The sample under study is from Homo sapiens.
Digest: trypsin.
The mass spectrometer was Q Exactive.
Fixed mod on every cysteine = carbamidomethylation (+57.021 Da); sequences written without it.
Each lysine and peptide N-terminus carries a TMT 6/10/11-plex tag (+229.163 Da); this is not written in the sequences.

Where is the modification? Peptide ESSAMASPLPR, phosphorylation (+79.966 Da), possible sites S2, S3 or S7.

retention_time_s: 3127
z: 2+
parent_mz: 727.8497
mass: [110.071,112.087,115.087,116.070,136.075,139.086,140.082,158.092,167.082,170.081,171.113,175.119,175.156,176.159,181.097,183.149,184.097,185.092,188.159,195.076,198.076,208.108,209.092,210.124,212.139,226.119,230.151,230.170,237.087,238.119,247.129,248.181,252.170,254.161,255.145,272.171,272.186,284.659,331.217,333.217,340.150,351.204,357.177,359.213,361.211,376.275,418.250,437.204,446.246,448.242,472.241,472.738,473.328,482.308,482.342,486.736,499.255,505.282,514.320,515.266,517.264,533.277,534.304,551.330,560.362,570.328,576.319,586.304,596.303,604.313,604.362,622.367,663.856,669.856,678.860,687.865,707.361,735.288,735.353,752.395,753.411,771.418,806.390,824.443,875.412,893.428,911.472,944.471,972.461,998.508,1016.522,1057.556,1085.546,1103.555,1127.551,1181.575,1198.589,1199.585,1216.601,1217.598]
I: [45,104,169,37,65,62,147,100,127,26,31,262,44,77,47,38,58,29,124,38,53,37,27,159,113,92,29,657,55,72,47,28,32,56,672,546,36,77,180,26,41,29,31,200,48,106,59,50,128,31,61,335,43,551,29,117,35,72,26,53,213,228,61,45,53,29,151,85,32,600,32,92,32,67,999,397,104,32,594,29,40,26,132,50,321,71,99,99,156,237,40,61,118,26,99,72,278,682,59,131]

Site assignment: S7 (ESSAMAS[Phospho]PLPR). The modification must be on S7, not on S3, to fit b3 at 533.277, b4 at 604.313 and b5 at 735.353. On the basis of b3 at 533.277, b4 at 604.313 and b5 at 735.353, the site that fits is S7, not S2.

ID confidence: very high
Assignments: 678.860 [precursor-H3PO4^2]; 255.145 [y2-NH3]; 230.170 [cleaved tag]; 604.313 [b4]; 735.353 [b5]; 482.308 [y4]; 272.171 [y2]; 875.412 [b7-H3PO4]; 175.119 [y1]; 998.508 [y10-H3PO4]; 533.277 [b3]; 359.213 [b1]; 331.217 [a1]; 972.461 [b8-H3PO4]; 576.319 [a4]; 806.390 [b6]; 446.246 [b2]; 1085.546 [b9-H3PO4]; 707.361 [a5]; 112.087 [imm(R-NH3)]; 158.092 [y1-NH3]; 911.472 [y9-H3PO4]; 622.367 [y6-H3PO4]; 586.304 [b4-H2O]; 505.282 [a3]; 418.250 [a2]; 254.161 [y2-H2O]; 515.266 [b3-H2O]; 824.443 [y8-H3PO4]; 551.330 [y5-H3PO4]; 753.411 [y7-H3PO4]